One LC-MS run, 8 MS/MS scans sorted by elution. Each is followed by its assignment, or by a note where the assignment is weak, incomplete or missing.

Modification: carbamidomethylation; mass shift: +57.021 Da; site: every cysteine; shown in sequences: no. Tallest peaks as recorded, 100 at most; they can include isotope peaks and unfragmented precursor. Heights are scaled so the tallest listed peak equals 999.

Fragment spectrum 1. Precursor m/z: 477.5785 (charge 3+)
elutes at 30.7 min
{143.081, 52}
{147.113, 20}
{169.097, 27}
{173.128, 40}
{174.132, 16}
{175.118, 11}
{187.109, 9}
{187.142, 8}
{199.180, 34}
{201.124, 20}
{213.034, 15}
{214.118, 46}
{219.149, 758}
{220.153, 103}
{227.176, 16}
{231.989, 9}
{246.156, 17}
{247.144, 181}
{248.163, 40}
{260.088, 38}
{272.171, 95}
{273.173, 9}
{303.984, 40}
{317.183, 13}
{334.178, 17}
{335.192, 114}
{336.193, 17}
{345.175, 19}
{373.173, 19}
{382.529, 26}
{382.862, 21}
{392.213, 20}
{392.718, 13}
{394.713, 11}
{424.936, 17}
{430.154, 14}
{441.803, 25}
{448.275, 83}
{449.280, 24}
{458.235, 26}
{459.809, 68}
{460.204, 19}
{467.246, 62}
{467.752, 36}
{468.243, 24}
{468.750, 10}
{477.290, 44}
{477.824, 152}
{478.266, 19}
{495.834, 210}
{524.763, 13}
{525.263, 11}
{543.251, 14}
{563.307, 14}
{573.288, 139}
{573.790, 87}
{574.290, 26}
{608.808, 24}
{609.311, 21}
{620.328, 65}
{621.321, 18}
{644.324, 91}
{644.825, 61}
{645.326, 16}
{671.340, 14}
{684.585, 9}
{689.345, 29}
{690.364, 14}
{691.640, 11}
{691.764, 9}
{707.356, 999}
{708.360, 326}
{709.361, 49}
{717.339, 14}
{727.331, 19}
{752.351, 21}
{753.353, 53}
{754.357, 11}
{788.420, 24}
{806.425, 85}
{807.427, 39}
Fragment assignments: 175.12 [y1] | 272.17 [y2] | 467.25 [y7^2] | 524.76 [y8^2] | 573.29 [y9^2] | 608.81 [y10^2] | 644.32 [y11^2] | 143.08 [b2] | 214.12 [b3] | 273.17 [y2 M+1] | 467.75 [y7^2 M+1] | 525.26 [y8^2 M+1] | 573.79 [y9^2 M+1] | 574.29 [y9^2 M+2] | 609.31 [y10^2 M+1] | 644.83 [y11^2 M+1] | 645.33 [y11^2 M+2]
Top hit: AAAAPDFQETRPR as its M+1 isotope
Probability correct: 90%

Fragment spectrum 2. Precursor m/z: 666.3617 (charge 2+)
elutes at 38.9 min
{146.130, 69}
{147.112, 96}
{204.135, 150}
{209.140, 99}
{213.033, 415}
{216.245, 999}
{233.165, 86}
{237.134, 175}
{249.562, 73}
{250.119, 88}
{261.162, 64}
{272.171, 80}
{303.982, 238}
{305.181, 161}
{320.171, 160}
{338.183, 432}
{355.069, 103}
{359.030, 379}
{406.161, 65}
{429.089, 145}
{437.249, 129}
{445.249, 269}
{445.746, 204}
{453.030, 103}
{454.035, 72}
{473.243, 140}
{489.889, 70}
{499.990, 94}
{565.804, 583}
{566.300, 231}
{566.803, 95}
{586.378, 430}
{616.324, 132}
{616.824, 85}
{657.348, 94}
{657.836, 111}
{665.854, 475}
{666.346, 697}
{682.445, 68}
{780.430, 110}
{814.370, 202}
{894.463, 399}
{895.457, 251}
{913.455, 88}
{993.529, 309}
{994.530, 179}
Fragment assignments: 147.11 [y1] | 204.14 [y2] | 305.18 [y3] | 780.43 [y8] | 894.46 [y9] | 993.53 [y10] | 565.80 [y11^2] | 616.32 [y12^2] | 338.18 [b3] | 437.25 [b4] | 913.46 [b9] | 320.17 [b3-H2O] | 657.35 [p-NH3^2] | 665.85 [p^2] | 616.82 [y12^2 M+1] | 994.53 [y10 M+1]
Top hit: VTHVNGFGTITGK as its M+1 isotope
Probability correct: 99%

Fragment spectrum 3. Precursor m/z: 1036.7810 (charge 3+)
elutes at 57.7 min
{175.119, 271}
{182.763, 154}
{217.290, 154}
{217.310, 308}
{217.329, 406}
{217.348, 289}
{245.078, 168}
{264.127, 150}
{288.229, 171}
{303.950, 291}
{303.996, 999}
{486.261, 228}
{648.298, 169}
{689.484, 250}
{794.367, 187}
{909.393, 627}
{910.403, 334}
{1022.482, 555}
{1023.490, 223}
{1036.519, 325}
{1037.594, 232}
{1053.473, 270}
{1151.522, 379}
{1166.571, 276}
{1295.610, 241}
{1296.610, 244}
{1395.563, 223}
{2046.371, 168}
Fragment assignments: 175.12 [y1] | 794.37 [y6] | 909.39 [y7] | 1022.48 [y8] | 1151.52 [y9] | 1395.56 [y11] | 486.26 [b4] | 1053.47 [b9] | 1166.57 [b10] | 1295.61 [b11] | 648.30 [b11^2] | 245.08 [internal ED] | 910.40 [y7 M+1] | 1023.49 [y8 M+1] | 1296.61 [b11 M+1]
Top hit: VETRPPEDEIEGDDEDEELDETM(ox)LER as its M+2 isotope
Probability correct: 90%

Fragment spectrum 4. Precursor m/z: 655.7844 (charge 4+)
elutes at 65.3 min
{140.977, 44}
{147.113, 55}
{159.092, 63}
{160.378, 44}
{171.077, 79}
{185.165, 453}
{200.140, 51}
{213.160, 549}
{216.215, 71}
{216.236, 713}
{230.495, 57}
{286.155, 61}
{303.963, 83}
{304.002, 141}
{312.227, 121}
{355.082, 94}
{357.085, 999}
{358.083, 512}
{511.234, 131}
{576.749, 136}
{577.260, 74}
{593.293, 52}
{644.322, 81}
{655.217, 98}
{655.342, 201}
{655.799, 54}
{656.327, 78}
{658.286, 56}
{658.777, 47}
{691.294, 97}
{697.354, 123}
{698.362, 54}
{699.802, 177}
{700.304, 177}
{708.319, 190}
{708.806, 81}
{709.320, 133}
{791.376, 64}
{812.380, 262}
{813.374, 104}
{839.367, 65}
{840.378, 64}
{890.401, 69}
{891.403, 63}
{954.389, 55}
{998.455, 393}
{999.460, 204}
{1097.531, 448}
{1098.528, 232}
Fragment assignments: 147.11 [y1] | 593.29 [y5] | 708.32 [y6] | 839.37 [y7] | 954.39 [y8] | 511.23 [b8^2] | 576.75 [b9^2] | 658.29 [b10^2] | 708.81 [b11^2] | 644.32 [y6-CH4SO] | 691.29 [y6-NH3] | 890.40 [b7-NH3] | 699.80 [b11-H2O^2] | 700.30 [b11-NH3^2] | 200.14 [a2] | 709.32 [y6 M+1] | 840.38 [y7 M+1] | 891.40 [b7-NH3 M+1]
Top hit: NLQHHNYNMYTFTDMDVEM(ox)AK as its M+2 isotope
Probability correct: 90%

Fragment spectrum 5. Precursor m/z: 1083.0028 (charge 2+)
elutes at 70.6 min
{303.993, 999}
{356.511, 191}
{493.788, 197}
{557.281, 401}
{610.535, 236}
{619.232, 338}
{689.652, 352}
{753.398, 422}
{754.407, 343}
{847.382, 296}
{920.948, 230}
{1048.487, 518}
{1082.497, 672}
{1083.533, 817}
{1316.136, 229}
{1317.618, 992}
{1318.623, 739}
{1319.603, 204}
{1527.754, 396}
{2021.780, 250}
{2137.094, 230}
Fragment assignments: 1048.49 [y10] | 1317.62 [y13] | 1527.75 [y15] | 847.38 [b8] | 619.23 [b6-H2O] | 1082.50 [p^2] | 1318.62 [y13 M+1]
Top hit: ESGTDFPIPTAPGVSDSETEK as its M+1 isotope
Probability correct: 60%

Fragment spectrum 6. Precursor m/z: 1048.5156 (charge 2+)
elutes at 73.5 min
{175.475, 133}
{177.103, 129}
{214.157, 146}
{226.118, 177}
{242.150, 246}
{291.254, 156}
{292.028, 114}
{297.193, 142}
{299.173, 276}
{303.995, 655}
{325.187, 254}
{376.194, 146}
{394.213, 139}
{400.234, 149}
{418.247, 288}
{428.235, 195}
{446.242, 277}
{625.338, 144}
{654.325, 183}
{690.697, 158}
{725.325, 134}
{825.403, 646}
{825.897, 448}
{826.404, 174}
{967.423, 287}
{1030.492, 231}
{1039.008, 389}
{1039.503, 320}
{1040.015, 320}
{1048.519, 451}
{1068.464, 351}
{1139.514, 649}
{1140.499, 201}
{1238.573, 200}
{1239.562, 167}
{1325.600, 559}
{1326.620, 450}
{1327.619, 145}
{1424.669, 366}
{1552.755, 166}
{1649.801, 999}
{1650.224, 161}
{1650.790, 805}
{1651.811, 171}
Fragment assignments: 376.19 [y4] | 725.33 [y7] | 967.42 [y10] | 1068.46 [y11] | 1139.51 [y12] | 1238.57 [y13] | 1325.60 [y14] | 1424.67 [y15] | 1552.76 [y17] | 1649.80 [y18] | 825.40 [y18^2] | 242.15 [b2] | 299.17 [b3] | 446.24 [b4] | 428.24 [b4-H2O] | 654.33 [b7-NH3] | 214.16 [a2] | 418.25 [a4] | 1039.01 [p-H2O^2] | 226.12 [internal PGA] | 325.19 [internal PGAV] | 1039.50 [p-H2O^2 M+1]
Top hit: QLGFPGAVSVATGGQYGEGSGR as its M+1 isotope
Probability correct: 99%

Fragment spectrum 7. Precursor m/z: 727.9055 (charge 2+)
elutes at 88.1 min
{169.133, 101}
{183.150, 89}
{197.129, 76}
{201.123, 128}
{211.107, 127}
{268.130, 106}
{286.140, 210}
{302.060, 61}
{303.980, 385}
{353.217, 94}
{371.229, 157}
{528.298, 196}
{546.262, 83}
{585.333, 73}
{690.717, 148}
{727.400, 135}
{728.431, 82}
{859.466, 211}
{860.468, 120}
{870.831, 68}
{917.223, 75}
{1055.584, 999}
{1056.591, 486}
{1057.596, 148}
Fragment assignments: 546.26 [y5] | 859.47 [y8] | 1055.58 [y10] | 528.30 [y10^2] | 286.14 [b3] | 211.11 [b2-H2O] | 268.13 [b3-H2O] | 201.12 [a2] | 169.13 [internal PV-CO] | 197.13 [internal PV] | 860.47 [y8 M+1] | 1056.59 [y10 M+1] | 1057.60 [y10 M+2]
Top hit: EVGLPVSLIQDAGR as its M+1 isotope
Probability correct: 90%

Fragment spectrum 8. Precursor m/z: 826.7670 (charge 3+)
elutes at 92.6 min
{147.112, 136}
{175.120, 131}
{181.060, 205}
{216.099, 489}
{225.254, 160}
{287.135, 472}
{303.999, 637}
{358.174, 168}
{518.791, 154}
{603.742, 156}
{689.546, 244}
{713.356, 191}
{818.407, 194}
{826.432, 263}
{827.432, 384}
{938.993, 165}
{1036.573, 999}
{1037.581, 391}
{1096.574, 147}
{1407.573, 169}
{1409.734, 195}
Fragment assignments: 147.11 [y1] | 713.36 [y6] | 1036.57 [y9] | 518.79 [y9^2] | 1409.73 [y12] | 216.10 [b2] | 287.14 [b3] | 358.17 [b4] | 826.43 [p^3] | 1037.58 [y9 M+1]
Top hit: SQAALLEQVQNMQPLLDSNHIK as its M+1 isotope
Probability correct: 90%

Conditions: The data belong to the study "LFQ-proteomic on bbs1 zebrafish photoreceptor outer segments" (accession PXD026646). The sample originates from Danio rerio. Proteins were subjected to digestion with trypsin. Spectra were acquired by HCD fragmentation; the instrument was Q Exactive HF.